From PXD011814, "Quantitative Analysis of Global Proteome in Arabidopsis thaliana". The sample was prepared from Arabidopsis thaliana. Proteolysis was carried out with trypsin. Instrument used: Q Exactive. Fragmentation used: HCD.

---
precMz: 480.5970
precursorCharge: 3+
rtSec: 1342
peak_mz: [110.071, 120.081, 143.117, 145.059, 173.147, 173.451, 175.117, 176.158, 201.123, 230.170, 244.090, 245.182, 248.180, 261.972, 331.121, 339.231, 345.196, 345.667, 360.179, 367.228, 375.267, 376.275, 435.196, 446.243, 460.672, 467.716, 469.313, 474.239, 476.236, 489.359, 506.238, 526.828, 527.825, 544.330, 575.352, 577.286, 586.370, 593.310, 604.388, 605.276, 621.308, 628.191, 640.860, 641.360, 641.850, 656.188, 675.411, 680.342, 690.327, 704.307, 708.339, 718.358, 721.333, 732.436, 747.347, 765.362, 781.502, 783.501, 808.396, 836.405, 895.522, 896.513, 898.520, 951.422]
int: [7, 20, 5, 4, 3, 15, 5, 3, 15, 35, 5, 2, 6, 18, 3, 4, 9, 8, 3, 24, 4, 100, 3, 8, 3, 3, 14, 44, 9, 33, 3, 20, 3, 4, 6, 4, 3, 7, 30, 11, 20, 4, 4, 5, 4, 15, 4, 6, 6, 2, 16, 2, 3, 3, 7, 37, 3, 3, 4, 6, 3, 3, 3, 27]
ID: [TMT6plex]-DEFSGADIK[TMT6plex]
Estimated confidence: 99%
Lower-ranked matches: -
Formula: C58[13C]8H104N12[15N]2O21 | Calculated mass: 1438.7710 Da | Error: -1.2 ppm | Intensity explained: 61% | Bond coverage: 8 of 8 | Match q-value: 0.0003
Fragment ions: 120.081: immonium F | 145.059: internal-SG | 230.170: intact tag | 244.090: internal-GAD | 245.182: y2 2+ | 345.196: b1 | 376.275: y1 | 446.243: a2 | 474.239: b2 | 489.359: y2 | 586.370: y3-H2O | 593.310: a3 | 604.388: y3 | 621.308: b3 | 680.342: a4 | 690.327: b4-H2O | 708.339: b4 | 732.436: y5 | 747.347: b5-H2O | 765.362: b5 | 836.405: b6 | 951.422: b7